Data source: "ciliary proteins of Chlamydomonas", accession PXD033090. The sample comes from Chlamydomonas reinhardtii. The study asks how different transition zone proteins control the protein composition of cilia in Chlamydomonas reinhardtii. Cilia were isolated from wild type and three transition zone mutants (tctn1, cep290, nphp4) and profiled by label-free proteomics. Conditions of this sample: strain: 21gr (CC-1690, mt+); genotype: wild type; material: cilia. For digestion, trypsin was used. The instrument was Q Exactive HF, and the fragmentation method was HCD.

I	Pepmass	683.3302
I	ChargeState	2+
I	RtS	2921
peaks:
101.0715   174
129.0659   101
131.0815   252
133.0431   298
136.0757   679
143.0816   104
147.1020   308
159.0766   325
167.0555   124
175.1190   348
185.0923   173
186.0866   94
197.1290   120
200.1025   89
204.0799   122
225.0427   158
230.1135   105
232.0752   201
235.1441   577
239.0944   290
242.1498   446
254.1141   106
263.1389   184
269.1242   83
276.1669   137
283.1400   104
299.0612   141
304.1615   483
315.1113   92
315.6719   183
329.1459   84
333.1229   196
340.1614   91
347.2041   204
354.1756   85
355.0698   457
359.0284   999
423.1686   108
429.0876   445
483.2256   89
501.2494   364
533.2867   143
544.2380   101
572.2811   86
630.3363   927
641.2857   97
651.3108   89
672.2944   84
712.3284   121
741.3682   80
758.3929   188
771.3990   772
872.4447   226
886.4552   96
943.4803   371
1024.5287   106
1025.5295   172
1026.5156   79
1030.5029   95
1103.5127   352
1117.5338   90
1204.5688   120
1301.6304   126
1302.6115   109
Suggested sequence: YVC[Carbamidomethyl]ATPALADER [99%]
Chemical formula: C58H92N16O20S
Precursor mass error: +4.7 ppm
Backbone bonds with an ion: 6 of 11
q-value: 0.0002
Taxon: Chlamydomonas reinhardtii
Precursor neutral mass: 1364.646 Da
Order not shown by the fragments: Y1-V2, P6-D10
Annotated peaks: 133.0431 [Imm-C(cam)], 136.0757 [Imm-Y], 175.1190 [y1], 235.1441 [a2], 263.1389 [b2], 304.1615 [y2], 315.1113 [int C[Carbamidomethyl]AT-H2O], 333.1229 [int C[Carbamidomethyl]AT], 423.1686 [b3], 771.3990 [y7], 872.4447 [y8], 943.4803 [y9], 1103.5127 [y10]